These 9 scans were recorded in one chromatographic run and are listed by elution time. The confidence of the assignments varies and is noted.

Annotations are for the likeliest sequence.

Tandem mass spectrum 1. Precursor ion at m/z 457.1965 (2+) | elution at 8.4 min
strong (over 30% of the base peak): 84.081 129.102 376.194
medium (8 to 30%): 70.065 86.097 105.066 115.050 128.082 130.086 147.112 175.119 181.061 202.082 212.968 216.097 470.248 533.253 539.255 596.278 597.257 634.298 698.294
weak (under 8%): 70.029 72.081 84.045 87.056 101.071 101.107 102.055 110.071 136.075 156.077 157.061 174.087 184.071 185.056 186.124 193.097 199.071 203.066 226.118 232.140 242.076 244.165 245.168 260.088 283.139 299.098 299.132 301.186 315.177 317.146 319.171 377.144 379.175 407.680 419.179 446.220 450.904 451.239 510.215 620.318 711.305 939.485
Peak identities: 175.119: y1, 232.140: y2, 319.171: y3, 376.194: y4, 539.255: y5, 596.278: y6, 711.305: y7, 115.050: b2, 202.082: b3, 419.179: y9-H2O++, 184.071: b3-H2O, 299.098: b4-H2O, 87.056: a2, 174.087: a3, 242.076: internal-GSD-H2O, 260.088: internal-GSD, 136.075: immonium Y
First choice: GGSDGYGSGR isolated at M+1
ID confidence: very likely
Modifications: none; Formula: C35H53N13O16; Backbone bonds with an ion: 8 of 9

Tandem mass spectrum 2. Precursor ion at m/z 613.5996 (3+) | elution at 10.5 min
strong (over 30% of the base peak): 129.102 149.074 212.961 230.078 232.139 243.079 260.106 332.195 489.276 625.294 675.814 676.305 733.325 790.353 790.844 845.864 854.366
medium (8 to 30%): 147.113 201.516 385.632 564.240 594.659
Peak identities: 232.139: y2, 489.276: y4, 625.294: y11++, 675.814: y12++, 733.325: y13++, 790.353: y14++, 854.366: y15++, 260.106: b2, 845.864: y15-NH3++, 243.079: b2-NH3, 230.078: internal-ND
First choice: MQNDTTDNETAEKEGR
ID confidence: very likely
Modifications: none; Formula: C70H115N23O33S; Backbone bonds with an ion: 7 of 15

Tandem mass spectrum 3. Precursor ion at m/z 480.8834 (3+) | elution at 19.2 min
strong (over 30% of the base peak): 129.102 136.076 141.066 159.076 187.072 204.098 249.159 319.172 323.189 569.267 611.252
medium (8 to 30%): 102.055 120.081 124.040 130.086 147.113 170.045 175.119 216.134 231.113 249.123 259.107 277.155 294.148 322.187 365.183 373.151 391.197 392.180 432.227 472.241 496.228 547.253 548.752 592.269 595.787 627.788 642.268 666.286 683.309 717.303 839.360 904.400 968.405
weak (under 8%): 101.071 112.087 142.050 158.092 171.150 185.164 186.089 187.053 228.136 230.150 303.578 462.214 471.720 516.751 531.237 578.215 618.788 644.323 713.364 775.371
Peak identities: 147.113: y1, 294.148: y2, 365.183: y3, 496.228: y4, 611.252: y5, 839.360: y7, 968.405: y8, 548.752: y9++, 592.269: y10++, 627.788: y11++, 187.072: b2, 717.303: b7, 129.102: y1-H2O, 130.086: y1-NH3, 230.150: y2-CH4SO, 432.227: y4-CH4SO, 547.253: y5-CH4SO, 904.400: y8-CH4SO, 516.751: y9-CH4SO++, 595.787: y11-CH4SO++, 618.788: y11-H2O++, 683.309: y12-H2O++, 159.076: a2, 102.055: immonium E
First choice: GEASKEDIDMAM(ox)K
ID confidence: near certain
Modifications: oxidation on M12; Formula: C57H97N15O24S2; Backbone bonds with an ion: 11 of 12; Species: Bos taurus

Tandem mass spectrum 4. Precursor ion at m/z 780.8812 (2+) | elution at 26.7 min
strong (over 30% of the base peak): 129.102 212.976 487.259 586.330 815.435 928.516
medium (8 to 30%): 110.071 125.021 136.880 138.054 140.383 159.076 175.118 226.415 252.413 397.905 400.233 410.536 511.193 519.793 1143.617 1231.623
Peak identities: 175.118: y1, 400.233: y3, 487.259: y4, 586.330: y5, 815.435: y7, 928.516: y8, 1143.617: y10, 159.076: b2, 519.793: y9-H2O++
First choice: GTGDSSQITQVSPQR
ID confidence: near certain
Modifications: none; Formula: C62H105N21O26; Backbone bonds with an ion: 8 of 14

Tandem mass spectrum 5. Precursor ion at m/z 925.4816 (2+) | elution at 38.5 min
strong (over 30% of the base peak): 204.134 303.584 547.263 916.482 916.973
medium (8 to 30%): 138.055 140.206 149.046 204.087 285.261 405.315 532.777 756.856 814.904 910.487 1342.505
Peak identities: 204.134: y2, 547.263: b4, 910.487: b7, 814.904: b14-H2O++, 916.482: precursor-H2O++, 916.973: precursor-NH3++
First choice: QRFDHILYTGNTTVGK
ID confidence: toss-up

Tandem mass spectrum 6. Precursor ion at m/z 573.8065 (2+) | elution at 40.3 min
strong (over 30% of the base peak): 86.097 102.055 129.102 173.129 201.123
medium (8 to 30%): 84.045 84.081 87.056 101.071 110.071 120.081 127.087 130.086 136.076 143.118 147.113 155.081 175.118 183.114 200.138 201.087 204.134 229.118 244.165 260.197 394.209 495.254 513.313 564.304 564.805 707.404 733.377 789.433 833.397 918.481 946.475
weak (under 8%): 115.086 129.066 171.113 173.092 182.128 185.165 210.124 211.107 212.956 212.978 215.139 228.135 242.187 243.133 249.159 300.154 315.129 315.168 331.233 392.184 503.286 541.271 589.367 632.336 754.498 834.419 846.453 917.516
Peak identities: 147.113: y1, 503.286: y4, 632.336: y5, 833.397: y7, 946.475: y8, 201.123: b2, 129.102: y1-H2O, 130.086: y1-NH3, 183.114: b2-H2O, 173.129: a2, 564.805: precursor-H2O++, 315.168: internal-LSN, 84.045: immonium E-H2O, 84.081: immonium K-NH3, 86.097: immonium L/I, 87.056: immonium N, 102.055: immonium E
First choice: SLLSNELNEK
ID confidence: very likely
Lower-ranked matches: QVESELEALK isolated at M+1 [long shot]
Modifications: none; Formula: C48H83N13O19; Backbone bonds with an ion: 5 of 9; Species: Bos taurus

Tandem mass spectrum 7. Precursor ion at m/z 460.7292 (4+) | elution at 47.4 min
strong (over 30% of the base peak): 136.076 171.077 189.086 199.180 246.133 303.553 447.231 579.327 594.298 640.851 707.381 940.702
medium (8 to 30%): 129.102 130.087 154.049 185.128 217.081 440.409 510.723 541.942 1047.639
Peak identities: 447.231: y4, 594.298: y5, 707.381: y6, 640.851: y11++, 541.942: y14+++, 217.081: b2, 510.723: b9++, 189.086: a2
First choice: SEVEDHSVHLLFSANR
ID confidence: very likely
Modifications: none; Formula: C79H122N24O27; Backbone bonds with an ion: 6 of 15; Species: Bos taurus

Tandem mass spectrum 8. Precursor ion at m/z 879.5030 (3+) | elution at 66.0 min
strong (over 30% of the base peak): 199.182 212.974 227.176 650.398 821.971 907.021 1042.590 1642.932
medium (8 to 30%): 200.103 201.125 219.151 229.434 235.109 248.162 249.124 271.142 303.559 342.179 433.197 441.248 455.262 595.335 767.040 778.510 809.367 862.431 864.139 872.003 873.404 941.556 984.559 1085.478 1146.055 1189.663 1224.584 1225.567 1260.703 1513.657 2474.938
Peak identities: 650.398: y6, 941.556: y8, 1042.590: y9, 1189.663: y10, 595.335: y10++, 1260.703: y11, 1642.932: y15, 821.971: y15++, 907.021: y17++, 227.176: b2, 199.182: a2, 200.103: internal-AQ, 249.124: internal-FT, 271.142: internal-GNV, 342.179: internal-GNVA, 441.248: internal-LAQQ
First choice: LLAQQGNVAVPATLAFTYKPPAPLR
ID confidence: very likely
Modifications: none; Formula: C123H198N32O32; Backbone bonds with an ion: 8 of 24; Species: Bos taurus

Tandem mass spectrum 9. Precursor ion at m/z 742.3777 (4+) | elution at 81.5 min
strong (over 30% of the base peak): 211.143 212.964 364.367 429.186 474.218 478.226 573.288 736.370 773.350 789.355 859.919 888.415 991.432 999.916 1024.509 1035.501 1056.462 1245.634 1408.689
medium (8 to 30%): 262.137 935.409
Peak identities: 262.137: y2, 474.218: y4, 573.288: y5, 789.355: y7, 888.415: y8, 1035.501: y9, 1245.634: y11, 1408.689: y12, 429.186: b3, 773.350: b7, 211.143: internal-PI
First choice: NWQTAATSLSASNLIYPIFVTDVPDDK
ID confidence: very likely
Modifications: none; Formula: C134H204N32O44; Backbone bonds with an ion: 10 of 26; Species: Bos taurus

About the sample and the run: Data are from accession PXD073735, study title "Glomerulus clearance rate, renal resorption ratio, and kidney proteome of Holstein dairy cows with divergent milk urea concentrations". The biological material was derived from Bos taurus. Recorded for this sample: strain: German Holstein; material: kidney cortex and medulla; medium: total mixed ration, 15% crude protein. Enzymatic digestion was performed using trypsin. The mass spectrometer used for acquisition was Q Exactive HF.